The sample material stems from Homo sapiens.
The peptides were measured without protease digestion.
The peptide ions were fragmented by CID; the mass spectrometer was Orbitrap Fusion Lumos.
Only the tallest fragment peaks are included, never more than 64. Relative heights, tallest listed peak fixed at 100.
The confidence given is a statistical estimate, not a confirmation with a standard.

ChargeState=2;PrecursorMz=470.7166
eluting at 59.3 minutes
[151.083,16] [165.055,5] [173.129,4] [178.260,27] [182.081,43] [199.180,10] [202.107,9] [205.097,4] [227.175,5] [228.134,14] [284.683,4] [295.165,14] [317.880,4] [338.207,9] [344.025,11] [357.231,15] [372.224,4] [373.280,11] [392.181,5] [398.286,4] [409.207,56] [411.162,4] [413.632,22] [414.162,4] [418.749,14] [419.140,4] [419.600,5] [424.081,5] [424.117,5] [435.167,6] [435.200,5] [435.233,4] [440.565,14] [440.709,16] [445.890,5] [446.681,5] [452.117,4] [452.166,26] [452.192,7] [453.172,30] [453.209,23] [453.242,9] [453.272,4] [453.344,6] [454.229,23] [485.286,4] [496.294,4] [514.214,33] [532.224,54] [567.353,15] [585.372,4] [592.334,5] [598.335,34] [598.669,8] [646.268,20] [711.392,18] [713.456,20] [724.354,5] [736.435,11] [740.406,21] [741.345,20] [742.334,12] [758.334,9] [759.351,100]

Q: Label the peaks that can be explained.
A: b7 759.35 | y3 409.21 | b5 532.22 | y1 182.08 | b5-H2O 514.21 | b6 646.27 | b7-H2O 741.35 | y2 295.17 | y3-NH3 392.18 | y6 724.35 | b4 419.14

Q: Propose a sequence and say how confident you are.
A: DTDSINLY
Estimated confidence: near certain

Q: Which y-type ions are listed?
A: y1, y2, y3 and y6.

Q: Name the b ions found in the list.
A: b4, b5, b6 and b7.

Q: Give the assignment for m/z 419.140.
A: That's b4 at m/z 419.140, in other words the first 4 residues (DTDS), charge 1+.